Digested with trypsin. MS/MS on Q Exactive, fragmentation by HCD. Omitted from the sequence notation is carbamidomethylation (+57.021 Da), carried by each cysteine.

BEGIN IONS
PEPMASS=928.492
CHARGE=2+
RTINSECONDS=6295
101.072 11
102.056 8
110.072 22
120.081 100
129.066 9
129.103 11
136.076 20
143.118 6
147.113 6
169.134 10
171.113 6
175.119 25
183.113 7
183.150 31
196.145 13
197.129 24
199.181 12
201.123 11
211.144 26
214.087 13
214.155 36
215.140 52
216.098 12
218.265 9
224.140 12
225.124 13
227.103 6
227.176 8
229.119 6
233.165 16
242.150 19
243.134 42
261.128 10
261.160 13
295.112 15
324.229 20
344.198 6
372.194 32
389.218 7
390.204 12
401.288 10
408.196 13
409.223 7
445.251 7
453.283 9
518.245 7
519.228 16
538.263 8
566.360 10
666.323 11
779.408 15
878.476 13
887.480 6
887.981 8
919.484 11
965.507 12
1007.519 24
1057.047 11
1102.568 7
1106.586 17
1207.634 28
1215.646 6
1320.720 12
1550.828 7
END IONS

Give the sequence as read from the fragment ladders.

Precursor (2+) at m/z 928.492: neutral mass 1854.969 Da.

We read the y series from the C-terminus, starting from water plus a proton (19.018):
y1 175.119: +156.101 = R
y3 409.223: +234.104 = a gap that fits A + Y, or F + S, or H + P (order open)
y4 538.263: +129.040 = E
y5 666.323: +128.060 = Q
y6 779.408: +113.085 = L/I
y7 878.476: +99.068 = V
y8 1007.519: +129.043 = E
y9 1106.586: +99.067 = V
y10 1207.634: +101.048 = T
y11 1320.720: +113.086 = L/I
MH+ - last y ion: 535.26 = residues left unassigned

b ions in order from the N-terminus, measured from a proton (1.007):
b2 242.150: +241.143 = a gap that fits L/I + Q (order open)
b3 389.218: +147.068 = F

Joining the ladders at b 389.218 and y 1320.720: 147.05 = M(+15.99)

Combined: <gap 241.143>FM(ox)LTVEVLQE<gap 234.104>R. These steps give only the mass of each gap. L stands for leucine or isoleucine, which have the same mass.

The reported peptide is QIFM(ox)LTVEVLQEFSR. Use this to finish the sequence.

241.143 = QI (calculated 241.143)
234.104 = FS (calculated 234.100)
Whole peptide: calculated 1854.955 Da, measured 1854.969.

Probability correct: 0.90
Peaks accounted for:
mz,ion
101.07,a(1)
102.06,E immonium
120.08,F immonium
175.12,y(1)
183.11,internal-TV-H2O
197.13,internal-LT-H2O
201.12,internal-TV
214.16,a(2)
215.14,internal-LT
224.14,b(2)-H2O
225.12,b(2)-NH3
229.12,internal-VE
233.17,internal-IF-CO
242.15,b(2)
261.13,internal-M(ox)L
261.16,internal-IF
295.11,internal-FM(ox)
372.19,b(3)-NH3
389.22,b(3)
408.20,internal-IFM(ox)
409.22,y(3)
518.25,b(4)-H2O
519.23,b(4)-NH3
538.26,y(4)
666.32,y(5)
779.41,y(6)
878.48,y(7)
919.48,precursor-H2O++
1007.52,y(8)
1106.59,y(9)
1207.63,y(10)
1320.72,y(11)
1550.83,y(13)-CH4SO